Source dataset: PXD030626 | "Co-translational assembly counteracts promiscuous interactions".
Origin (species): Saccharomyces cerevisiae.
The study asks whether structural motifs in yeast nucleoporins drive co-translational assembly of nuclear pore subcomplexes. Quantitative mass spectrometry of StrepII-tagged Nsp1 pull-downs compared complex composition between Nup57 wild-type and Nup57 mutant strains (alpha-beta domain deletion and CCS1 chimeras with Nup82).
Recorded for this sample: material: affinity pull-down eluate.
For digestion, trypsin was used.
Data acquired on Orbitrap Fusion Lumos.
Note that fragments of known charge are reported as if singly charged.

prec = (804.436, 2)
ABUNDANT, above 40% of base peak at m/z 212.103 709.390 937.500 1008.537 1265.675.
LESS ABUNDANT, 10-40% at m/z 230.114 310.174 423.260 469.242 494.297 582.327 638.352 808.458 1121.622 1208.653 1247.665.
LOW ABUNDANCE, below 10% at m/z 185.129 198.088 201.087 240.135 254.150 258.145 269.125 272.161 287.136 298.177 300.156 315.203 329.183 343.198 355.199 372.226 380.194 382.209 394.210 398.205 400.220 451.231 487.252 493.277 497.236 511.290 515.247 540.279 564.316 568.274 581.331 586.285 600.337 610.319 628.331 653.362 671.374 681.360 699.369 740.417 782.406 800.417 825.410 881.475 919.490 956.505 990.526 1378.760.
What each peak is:
185.129: internal AL
201.087: internal AE
212.103: b3-H2O
230.114: b3
240.135: internal LGS-H2O
254.150: internal SAL-H2O
258.145: internal LGS
272.161: internal SAL
287.136: internal AGSA
300.156: internal AEV
310.174: y2
315.203: a4
329.183: internal SALG
343.198: b4
372.226: a5
382.209: b5-H2O
400.220: b5
423.260: y3
469.242: b6-H2O
487.252: b6
494.297: y4
581.331: y5
582.327: b7-H2O
600.337: b7
638.352: y6
653.362: b8-H2O
671.374: b8
709.390: y7
782.406: b9-H2O
800.417: b9
808.458: y8
881.475: b10-H2O
919.490: y9-H2O
937.500: y9
990.526: y10-H2O
1008.537: y10
1121.622: y11
1208.653: y12
1247.665: y13-H2O
1265.675: y13
1378.760: y14
Best hit: ASALGSLAEVAGSALYK (confidence 99%)
Modifications: none; Share of listed intensity explained: 89%; Cleavages seen: 13 of 16; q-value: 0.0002; Protein match: eIF-2-alpha kinase activator GCN1 (GCN1, P33892); Location: 2040-2056